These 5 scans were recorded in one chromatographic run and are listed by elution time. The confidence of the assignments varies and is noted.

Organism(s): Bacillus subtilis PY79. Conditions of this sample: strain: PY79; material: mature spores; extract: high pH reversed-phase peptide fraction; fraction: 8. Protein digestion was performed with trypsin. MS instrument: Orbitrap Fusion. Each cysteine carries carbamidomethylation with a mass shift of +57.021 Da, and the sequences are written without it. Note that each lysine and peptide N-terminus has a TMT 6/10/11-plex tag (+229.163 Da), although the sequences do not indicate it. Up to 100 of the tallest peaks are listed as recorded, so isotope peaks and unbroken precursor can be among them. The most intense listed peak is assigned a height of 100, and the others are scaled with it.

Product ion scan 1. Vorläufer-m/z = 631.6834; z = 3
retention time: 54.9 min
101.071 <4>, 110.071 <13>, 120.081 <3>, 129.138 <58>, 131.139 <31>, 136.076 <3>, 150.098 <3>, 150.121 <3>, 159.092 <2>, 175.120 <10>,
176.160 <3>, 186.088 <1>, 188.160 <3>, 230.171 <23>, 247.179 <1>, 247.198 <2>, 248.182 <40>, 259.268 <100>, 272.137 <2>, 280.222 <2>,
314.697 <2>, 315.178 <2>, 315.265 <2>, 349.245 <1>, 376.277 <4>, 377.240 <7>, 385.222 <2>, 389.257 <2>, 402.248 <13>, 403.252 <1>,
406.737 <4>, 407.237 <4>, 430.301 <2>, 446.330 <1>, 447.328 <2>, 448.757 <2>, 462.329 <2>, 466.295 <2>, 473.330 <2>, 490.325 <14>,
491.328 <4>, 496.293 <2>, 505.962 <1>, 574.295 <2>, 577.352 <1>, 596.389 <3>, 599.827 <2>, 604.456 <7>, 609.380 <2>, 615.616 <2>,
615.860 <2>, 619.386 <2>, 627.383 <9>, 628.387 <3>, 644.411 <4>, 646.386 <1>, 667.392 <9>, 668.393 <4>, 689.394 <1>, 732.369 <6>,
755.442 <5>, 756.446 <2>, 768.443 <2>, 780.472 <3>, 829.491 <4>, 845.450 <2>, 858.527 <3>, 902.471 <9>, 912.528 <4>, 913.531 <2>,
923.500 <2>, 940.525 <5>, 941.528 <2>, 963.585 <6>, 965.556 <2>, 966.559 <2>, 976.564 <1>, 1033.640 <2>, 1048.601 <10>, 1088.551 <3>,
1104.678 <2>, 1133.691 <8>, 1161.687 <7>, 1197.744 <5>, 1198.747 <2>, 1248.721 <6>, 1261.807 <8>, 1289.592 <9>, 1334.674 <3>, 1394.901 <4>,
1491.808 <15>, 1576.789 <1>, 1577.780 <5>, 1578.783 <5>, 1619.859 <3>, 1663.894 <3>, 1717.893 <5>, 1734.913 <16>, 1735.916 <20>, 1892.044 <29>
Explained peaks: immonium Q at 101.071, reporter at 129.138, reporter at 131.139, immonium W at 159.092, y1+ at 175.120, intact tag at 230.171, y3-NH3+ at 385.222, y3+ at 402.248, y3+ isotope at 403.252, b3++ at 496.293, y5+ at 574.295, b6-H2O++ at 615.860, y7+ at 732.369, y8+ at 845.450, y9+ at 902.471, a3+ at 963.585, b4+ at 1048.601, y10+ at 1088.551, a5+ at 1133.691, b5+ at 1161.687, b6+ at 1248.721, y11-NH3+ at 1289.592, b9+ at 1491.808, b10+ at 1619.859
Leading candidate: KW[+31.9898]WGISAGDQVR
ID confidence: 85%
Bonds covered: 9 of 11; Order taken from the database: K1-W2, G8-D9

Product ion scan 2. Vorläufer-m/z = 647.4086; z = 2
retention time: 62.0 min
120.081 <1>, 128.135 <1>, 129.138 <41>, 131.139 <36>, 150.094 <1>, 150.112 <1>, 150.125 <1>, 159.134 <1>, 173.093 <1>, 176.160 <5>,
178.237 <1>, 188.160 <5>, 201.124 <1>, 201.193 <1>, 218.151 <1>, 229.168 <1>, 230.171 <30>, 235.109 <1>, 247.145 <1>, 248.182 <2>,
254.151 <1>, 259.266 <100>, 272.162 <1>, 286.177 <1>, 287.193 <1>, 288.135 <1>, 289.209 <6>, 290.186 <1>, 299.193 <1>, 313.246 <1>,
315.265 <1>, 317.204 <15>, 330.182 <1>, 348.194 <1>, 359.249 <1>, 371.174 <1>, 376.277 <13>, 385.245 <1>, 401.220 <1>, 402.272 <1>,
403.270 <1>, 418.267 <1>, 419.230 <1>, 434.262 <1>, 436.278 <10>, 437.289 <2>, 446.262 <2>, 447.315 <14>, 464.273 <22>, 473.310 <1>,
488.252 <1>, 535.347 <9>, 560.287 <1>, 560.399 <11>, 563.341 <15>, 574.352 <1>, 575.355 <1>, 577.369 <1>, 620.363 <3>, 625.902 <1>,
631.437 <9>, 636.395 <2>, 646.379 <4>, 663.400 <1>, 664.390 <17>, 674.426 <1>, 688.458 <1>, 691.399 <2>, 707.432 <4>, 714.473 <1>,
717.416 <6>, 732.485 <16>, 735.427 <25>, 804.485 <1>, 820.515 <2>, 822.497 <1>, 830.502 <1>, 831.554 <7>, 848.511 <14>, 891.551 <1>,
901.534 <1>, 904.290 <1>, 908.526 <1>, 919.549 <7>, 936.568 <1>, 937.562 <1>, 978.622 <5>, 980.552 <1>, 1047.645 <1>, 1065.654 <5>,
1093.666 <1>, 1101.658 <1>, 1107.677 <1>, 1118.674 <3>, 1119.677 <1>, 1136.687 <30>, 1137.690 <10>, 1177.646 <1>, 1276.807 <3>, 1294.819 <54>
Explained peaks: reporter at 128.135, reporter at 129.138, reporter at 131.139, intact tag at 230.171, a1+ at 289.209, b1+ at 317.204, y1-NH3+ at 359.249, y1+ at 376.277, b2+ at 473.310, y3+ at 636.395, y4+ at 707.432, y5+ at 820.515
Leading candidate: SRLAPYK selected as M+1
ID confidence: 85%
Bonds covered: 5 of 6; Order taken from the database: P5-Y6

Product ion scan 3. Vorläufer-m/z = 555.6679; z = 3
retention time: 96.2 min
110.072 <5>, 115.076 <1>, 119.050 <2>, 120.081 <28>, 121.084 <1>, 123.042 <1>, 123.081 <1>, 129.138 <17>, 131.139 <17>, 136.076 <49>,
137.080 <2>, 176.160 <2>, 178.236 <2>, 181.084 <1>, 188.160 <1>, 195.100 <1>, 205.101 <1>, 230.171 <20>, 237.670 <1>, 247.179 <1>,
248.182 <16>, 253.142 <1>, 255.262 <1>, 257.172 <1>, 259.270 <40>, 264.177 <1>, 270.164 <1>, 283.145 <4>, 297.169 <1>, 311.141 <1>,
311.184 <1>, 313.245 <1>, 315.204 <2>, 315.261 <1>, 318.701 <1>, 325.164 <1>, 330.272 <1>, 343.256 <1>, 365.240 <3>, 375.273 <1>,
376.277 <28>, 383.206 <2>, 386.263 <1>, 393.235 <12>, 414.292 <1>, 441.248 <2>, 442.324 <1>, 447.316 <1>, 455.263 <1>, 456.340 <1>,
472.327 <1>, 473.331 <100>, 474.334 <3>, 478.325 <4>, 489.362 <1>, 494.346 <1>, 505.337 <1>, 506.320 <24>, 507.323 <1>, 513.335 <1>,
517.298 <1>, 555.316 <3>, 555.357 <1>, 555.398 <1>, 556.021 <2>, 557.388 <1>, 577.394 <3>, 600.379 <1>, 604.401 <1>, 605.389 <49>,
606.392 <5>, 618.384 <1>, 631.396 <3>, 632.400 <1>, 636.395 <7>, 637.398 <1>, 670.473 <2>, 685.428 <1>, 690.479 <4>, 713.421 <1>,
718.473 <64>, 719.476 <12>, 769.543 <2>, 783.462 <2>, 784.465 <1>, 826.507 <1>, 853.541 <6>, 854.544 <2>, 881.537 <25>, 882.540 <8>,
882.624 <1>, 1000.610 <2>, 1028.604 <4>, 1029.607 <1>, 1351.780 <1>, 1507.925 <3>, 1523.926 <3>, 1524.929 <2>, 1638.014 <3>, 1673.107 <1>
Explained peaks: immonium F at 120.081, immonium F isotope at 121.084, reporter at 129.138, reporter at 131.139, immonium Y at 136.076, immonium Y isotope at 137.080, intact tag at 230.171, internal-YF-CO at 283.145, internal-YF at 311.141, y3++ at 318.701, a1+ at 365.240, y1+ at 376.277, b1+ at 393.235, y2+ at 473.331, y2+ isotope at 474.334, a2+ at 478.325, b2+ at 506.320, b2+ isotope at 507.323, a3+ at 577.394, b3+ at 605.389, b3+ isotope at 606.392, y3-H2O+ at 618.384, y3+ at 636.395, y3+ isotope at 637.398, a4+ at 690.479, b4+ at 718.473, b4+ isotope at 719.476, y4+ at 783.462, y4+ isotope at 784.465, a5+ at 853.541, a5+ isotope at 854.544, b5+ at 881.537, b5+ isotope at 882.540, a6+ at 1000.610, b6+ at 1028.604, b6+ isotope at 1029.607
Leading candidate: YIVLYFYPK selected as M+1
ID confidence: 99%
Bonds covered: 8 of 8; Order taken from the database: none

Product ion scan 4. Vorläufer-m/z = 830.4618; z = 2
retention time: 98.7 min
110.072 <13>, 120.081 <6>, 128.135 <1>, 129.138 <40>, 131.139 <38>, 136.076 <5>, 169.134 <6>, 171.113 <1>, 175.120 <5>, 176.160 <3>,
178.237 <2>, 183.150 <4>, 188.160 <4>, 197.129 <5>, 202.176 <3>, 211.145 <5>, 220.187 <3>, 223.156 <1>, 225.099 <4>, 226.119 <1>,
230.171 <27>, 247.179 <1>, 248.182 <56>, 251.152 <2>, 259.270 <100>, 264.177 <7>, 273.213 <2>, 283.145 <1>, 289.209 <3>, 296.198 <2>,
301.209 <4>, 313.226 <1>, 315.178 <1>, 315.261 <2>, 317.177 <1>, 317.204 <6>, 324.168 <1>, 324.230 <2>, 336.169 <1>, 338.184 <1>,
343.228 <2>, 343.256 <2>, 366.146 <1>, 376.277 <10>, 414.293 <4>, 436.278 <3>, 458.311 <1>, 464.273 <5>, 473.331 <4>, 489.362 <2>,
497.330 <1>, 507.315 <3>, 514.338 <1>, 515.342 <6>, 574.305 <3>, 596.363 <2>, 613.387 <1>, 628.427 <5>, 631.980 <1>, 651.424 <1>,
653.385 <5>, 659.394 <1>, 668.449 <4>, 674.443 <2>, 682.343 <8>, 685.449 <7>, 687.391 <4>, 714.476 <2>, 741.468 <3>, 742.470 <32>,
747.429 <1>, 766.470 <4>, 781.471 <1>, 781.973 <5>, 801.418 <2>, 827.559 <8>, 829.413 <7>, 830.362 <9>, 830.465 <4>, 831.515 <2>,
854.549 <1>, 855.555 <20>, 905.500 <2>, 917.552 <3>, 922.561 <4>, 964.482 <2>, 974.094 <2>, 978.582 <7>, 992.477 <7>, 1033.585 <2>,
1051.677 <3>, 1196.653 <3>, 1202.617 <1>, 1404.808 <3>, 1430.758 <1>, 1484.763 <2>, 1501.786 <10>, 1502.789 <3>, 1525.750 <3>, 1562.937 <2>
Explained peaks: immonium F at 120.081, reporter at 128.135, reporter at 129.138, reporter at 131.139, immonium Y at 136.076, y1+ at 175.120, intact tag at 230.171, a1+ at 289.209, b1+ at 317.204, a2+ at 436.278, y4+ at 458.311, b2+ at 464.273, y6-NH3+ at 651.424, y6+ at 668.449, b3+ at 682.343, p++ at 830.465, a5+ at 964.482, y8+ at 978.582, b5+ at 992.477, y9+ at 1196.653, b7+ at 1202.617
Leading candidate: SFW[+31.9898]FYPIILGR
ID confidence: 40%

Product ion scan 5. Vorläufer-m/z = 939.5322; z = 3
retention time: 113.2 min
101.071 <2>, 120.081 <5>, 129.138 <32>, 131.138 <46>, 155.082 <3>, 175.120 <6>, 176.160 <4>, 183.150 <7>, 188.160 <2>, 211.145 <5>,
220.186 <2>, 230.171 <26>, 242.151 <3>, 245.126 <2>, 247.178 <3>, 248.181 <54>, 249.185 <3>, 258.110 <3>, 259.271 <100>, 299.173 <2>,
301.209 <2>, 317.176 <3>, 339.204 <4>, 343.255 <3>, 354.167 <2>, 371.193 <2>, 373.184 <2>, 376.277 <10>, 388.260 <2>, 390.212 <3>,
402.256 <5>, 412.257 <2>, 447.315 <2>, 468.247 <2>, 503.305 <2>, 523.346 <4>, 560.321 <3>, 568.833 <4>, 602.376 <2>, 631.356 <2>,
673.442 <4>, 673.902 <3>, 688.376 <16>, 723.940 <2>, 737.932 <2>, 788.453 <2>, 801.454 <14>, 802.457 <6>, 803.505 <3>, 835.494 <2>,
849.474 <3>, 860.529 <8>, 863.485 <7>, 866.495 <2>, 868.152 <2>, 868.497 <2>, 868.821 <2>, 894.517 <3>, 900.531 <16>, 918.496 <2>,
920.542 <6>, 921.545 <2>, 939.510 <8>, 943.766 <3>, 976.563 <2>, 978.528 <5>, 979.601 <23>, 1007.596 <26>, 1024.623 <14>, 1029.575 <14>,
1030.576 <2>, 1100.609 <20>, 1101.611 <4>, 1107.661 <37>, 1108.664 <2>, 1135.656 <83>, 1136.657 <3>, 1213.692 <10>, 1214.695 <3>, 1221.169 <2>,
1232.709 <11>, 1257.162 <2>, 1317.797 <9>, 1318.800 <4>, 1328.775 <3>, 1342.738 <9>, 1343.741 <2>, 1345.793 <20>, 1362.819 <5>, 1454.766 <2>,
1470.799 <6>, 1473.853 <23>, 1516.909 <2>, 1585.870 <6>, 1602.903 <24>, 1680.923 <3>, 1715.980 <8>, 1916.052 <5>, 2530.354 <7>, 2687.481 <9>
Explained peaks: immonium Q at 101.071, immonium F at 120.081, reporter at 129.138, reporter at 131.138, y1+ at 175.120, internal-PL-CO at 183.150, internal-PL at 211.145, intact tag at 230.171, internal-LQ at 242.151, y2-NH3+ at 245.126, internal-QE at 258.110, internal-GAAV at 299.173, internal-QPL at 339.204, internal-LQE at 371.193, y4-NH3+ at 373.184, y4+ at 390.212, b3++ at 402.256, internal-PLQE at 468.247, y6+ at 560.321, y7+ at 631.356, y8+ at 688.376, y9+ at 801.454, y9+ isotope at 802.457, b3+ at 803.505, b4+ at 860.529, y10+ at 900.531, y19++ at 978.528, a5+ at 979.601, b5+ at 1007.596, y11+ at 1029.575, y11+ isotope at 1030.576, y12+ at 1100.609, y12+ isotope at 1101.611, a6+ at 1107.661, a6+ isotope at 1108.664, b6+ at 1135.656, b6+ isotope at 1136.657, y13+ at 1213.692, y13+ isotope at 1214.695, b7+ at 1232.709, a8+ at 1317.797, a8+ isotope at 1318.800, b8-NH3+ at 1328.775, y14+ at 1342.738, y14+ isotope at 1343.741, b8+ at 1345.793, y15+ at 1470.799, b9+ at 1473.853, b10-NH3+ at 1585.870, b10+ at 1602.903, y17+ at 1680.923, b11+ at 1715.980, b13+ at 1916.052
Leading candidate: SKEGFQPLQELAEVLGAAVGASR selected as M+1
ID confidence: 99%
Bonds covered: 17 of 22; Order taken from the database: S1-E3, A18-V19, G20-S22